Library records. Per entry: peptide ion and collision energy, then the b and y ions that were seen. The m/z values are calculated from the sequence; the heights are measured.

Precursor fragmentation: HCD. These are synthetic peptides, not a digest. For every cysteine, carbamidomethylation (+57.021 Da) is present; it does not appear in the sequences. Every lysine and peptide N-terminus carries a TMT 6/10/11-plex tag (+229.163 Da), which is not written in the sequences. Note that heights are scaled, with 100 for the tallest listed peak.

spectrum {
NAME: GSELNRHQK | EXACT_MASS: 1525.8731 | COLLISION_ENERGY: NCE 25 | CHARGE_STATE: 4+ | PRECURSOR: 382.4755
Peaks
252.671/6 <y2²⁺>
304.517/3 <y5³⁺>
321.200/6 <y3²⁺>
341.856/5 <b7³⁺>
342.212/15 <y6³⁺>
374.224/21 <b2>
376.276/30 <y1>
384.542/9 <b8³⁺>
385.226/9 <y7³⁺>
399.251/9 <y4²⁺>
443.751/14 <b6²⁺>
456.272/100 <y5²⁺>
503.266/50 <b3>
504.334/9 <y2>
512.280/27 <b7²⁺>
512.814/23 <y6²⁺>
577.336/8 <y7²⁺>
616.350/3 <b4>
641.393/2 <y3>
}

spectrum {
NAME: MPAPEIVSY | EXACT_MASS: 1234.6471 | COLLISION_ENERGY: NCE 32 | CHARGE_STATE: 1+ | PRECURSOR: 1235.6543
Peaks
269.113/2 <y2>
361.211/100 <b1>
458.263/25 <b2>
481.266/2 <y4>
529.301/96 <b3>
626.353/2 <b4>
707.361/27 <y6>
755.396/86 <b5>
778.398/2 <y7>
868.480/70 <b6>
875.451/35 <y8>
967.548/48 <b7>
1054.580/16 <b8>
}

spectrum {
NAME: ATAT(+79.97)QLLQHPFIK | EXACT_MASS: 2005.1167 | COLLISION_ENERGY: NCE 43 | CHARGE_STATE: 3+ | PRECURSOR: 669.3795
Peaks
301.207/18 <b1>
367.244/6 <y4²⁺>
376.276/93 <y1>
402.255/23 <b2>
435.774/1 <y5²⁺>
473.292/22 <b3>
489.360/61 <y2>
636.428/40 <y3>
733.481/100 <y4>
782.365/5 <b5>
870.540/4 <y5>
895.449/6 <b6>
1008.533/3 <b7>
}

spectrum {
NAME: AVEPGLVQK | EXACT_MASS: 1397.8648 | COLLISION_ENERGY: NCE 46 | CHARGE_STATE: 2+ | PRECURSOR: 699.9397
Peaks
301.207/100 <b1>
376.276/24 <y1>
400.276/42 <b2>
504.334/22 <y2>
529.318/39 <b3>
603.403/12 <y3>
626.371/4 <b4>
683.393/19 <b5>
716.487/3 <y4>
773.508/3 <y5>
796.477/8 <b6>
870.561/10 <y6>
895.545/2 <b7>
}

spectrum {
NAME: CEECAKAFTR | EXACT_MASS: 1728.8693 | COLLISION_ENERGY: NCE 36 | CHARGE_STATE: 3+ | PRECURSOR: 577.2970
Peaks
175.119/100 <y1>
276.167/8 <y2>
390.201/14 <b1>
423.235/6 <y3>
426.269/5 <y5²⁺>
461.787/7 <y6²⁺>
494.272/12 <y4>
519.243/26 <b2>
541.803/35 <y7²⁺>
606.324/23 <y8²⁺>
618.810/54 <b6²⁺>
648.286/31 <b3>
654.328/63 <b7²⁺>
670.845/21 <y9²⁺>
727.862/49 <b8²⁺>
778.386/57 <b9²⁺>
808.317/10 <b4>
851.530/4 <y5>
879.354/6 <b5>
922.567/3 <y6>
1340.683/3 <y9>
}

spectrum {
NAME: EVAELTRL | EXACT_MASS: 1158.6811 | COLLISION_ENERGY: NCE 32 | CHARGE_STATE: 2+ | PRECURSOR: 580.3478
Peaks
132.102/3 <y1>
288.203/5 <y2>
359.213/32 <b1>
389.251/10 <y3>
458.281/21 <b2>
502.335/36 <y4>
514.801/58 <b7²⁺>
529.318/26 <b3>
631.377/11 <y5>
658.361/100 <b4>
702.414/22 <y6>
771.445/57 <b5>
801.483/39 <y7>
872.493/26 <b6>
}

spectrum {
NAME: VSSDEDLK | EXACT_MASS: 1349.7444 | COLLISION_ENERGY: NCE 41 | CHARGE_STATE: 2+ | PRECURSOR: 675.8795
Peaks
329.239/49 <b1>
376.276/53 <y1>
416.271/12 <b2>
489.360/89 <y2>
503.303/8 <b3>
604.387/13 <y3>
618.330/46 <b4>
733.429/9 <y4>
747.372/11 <b5>
848.456/9 <y5>
862.399/100 <b6>
1022.520/29 <y7>
}

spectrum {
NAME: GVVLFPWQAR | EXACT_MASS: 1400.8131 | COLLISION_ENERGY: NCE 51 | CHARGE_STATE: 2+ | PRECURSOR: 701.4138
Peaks
175.119/47 <y1>
246.156/10 <y2>
287.192/53 <b1>
374.215/4 <y3>
386.260/81 <b2>
485.328/100 <b3>
560.294/2 <y4>
598.413/63 <b4>
657.347/9 <y5>
745.481/12 <b5>
804.415/3 <y6>
917.499/2 <y7>
}

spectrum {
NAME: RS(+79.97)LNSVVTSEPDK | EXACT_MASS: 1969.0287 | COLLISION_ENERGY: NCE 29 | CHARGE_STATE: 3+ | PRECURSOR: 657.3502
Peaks
246.155/1 <y2²⁺>
277.138/3 <b2²⁺>
294.681/25 <y3²⁺>
359.203/1 <y4²⁺>
376.276/35 <y1>
386.271/1 <b1>
390.702/17 <b4²⁺>
434.218/9 <b5²⁺>
483.752/5 <b6²⁺>
491.303/12 <y2>
533.286/27 <b7²⁺>
583.810/3 <b8²⁺>
588.355/100 <y3>
627.326/4 <b9²⁺>
691.848/13 <b10²⁺>
717.398/8 <y4>
780.397/2 <b4>
804.430/14 <y5>
905.478/18 <y6>
966.497/1 <b6>
1004.546/8 <y7>
1065.566/2 <b7>
1103.615/1 <y8>
}

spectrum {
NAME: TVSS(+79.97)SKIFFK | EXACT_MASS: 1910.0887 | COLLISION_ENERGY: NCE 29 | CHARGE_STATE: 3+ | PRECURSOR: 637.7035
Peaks
331.218/12 <b1>
376.276/42 <y1>
430.286/8 <b2>
517.318/4 <b3>
523.344/29 <y2>
564.807/27 <b6²⁺>
570.881/8 <y5²⁺>
614.397/100 <y6²⁺>
621.349/33 <b7²⁺>
670.413/20 <y3>
694.883/5 <b8²⁺>
741.412/3 <y8²⁺>
768.417/4 <b9²⁺>
783.497/17 <y4>
790.946/4 <y9²⁺>
}

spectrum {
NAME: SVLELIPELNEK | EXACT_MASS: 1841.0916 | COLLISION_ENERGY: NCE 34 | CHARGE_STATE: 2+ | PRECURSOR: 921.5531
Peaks
317.202/18 <b1>
376.276/23 <y1>
416.271/26 <b2>
505.318/8 <y2>
529.355/21 <b3>
619.361/7 <y3>
658.397/43 <b4>
732.445/11 <y4>
771.481/54 <b5>
884.565/57 <b6>
958.541/100 <y6>
1071.625/13 <y7>
1110.661/4 <b8>
1184.709/13 <y8>
1313.751/8 <y9>
1426.835/8 <y10>
}

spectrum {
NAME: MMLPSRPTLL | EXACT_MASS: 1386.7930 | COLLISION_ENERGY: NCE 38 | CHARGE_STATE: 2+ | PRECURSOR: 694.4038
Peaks
132.102/2 <y1>
245.186/10 <y2>
346.234/2 <y3>
361.211/59 <b1>
443.286/17 <y4>
473.264/52 <b6²⁺>
492.251/71 <b2>
521.791/2 <b7²⁺>
572.314/9 <b8²⁺>
599.388/2 <y5>
605.335/100 <b3>
628.856/14 <b9²⁺>
686.420/3 <y6>
702.388/2 <b4>
783.472/46 <y7>
789.420/11 <b5>
896.556/18 <y8>
945.521/2 <b6>
1027.597/28 <y9>
}